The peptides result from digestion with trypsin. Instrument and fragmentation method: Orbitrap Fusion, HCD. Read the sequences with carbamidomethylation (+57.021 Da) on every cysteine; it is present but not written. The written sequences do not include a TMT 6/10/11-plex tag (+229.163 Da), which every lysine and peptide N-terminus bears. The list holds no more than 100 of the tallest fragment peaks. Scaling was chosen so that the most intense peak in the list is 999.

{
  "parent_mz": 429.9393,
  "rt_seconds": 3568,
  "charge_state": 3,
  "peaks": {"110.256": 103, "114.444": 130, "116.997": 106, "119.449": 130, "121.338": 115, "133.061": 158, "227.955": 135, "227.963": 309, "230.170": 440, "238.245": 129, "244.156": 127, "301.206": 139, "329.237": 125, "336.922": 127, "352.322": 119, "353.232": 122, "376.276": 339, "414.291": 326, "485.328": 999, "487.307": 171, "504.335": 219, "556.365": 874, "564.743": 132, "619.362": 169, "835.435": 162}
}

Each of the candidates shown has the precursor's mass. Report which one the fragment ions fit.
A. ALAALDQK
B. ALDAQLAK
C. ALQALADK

Answer: A

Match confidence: confident
Fragment ions:
  230.170 cleaved tag
  244.156 y2-NH3(2+)
  301.206 b1
  376.276 y1
  414.291 b2
  485.328 b3
  487.307 y2-NH3
  504.335 y2
  556.365 b4
  619.362 y3